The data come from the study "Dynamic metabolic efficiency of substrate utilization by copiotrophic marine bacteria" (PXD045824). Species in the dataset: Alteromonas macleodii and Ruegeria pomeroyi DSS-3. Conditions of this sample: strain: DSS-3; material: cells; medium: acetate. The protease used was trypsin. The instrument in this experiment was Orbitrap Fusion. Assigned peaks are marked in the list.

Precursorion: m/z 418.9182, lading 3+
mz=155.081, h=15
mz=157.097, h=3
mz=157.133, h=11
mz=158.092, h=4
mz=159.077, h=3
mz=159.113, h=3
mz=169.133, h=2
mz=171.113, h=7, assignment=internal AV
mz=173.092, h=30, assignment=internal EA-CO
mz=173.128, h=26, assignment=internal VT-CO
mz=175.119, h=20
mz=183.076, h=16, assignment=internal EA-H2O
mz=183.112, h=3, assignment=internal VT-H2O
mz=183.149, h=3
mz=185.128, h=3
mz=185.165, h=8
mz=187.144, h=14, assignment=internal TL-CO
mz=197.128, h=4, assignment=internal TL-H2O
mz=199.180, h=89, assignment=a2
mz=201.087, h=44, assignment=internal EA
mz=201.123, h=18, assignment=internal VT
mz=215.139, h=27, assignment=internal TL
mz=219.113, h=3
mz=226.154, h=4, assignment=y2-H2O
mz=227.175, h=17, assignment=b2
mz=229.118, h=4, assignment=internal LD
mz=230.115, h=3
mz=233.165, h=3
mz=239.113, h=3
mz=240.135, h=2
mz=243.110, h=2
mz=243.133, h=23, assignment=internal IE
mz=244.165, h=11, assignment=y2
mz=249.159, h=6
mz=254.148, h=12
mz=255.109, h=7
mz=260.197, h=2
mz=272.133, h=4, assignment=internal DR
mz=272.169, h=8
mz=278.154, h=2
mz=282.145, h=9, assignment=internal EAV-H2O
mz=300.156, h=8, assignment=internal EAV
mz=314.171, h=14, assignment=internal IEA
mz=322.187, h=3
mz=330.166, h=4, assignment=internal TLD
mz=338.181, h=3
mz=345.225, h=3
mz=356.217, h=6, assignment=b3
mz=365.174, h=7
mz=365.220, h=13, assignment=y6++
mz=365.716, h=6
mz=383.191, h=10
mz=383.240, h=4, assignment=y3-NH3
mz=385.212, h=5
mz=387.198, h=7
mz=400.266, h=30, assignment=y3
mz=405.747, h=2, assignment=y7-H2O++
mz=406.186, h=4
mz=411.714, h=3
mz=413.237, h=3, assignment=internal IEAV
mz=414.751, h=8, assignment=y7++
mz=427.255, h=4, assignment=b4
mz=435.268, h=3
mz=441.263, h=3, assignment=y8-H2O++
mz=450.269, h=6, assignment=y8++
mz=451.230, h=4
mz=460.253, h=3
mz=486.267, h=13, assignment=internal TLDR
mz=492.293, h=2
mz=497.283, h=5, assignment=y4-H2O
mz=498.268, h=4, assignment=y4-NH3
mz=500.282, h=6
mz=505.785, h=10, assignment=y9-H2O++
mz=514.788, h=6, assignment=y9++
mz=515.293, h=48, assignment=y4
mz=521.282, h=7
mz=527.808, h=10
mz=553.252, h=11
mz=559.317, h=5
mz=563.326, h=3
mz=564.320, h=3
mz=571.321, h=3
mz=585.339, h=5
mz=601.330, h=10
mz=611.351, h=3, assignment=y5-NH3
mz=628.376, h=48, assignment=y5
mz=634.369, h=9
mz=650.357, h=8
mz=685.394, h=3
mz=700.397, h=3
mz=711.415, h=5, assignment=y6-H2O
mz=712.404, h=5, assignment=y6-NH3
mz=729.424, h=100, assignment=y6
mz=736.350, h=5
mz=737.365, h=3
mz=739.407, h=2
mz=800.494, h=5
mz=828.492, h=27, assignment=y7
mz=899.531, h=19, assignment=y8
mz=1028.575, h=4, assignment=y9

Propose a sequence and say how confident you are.
LIEAVTLDRPK, very strong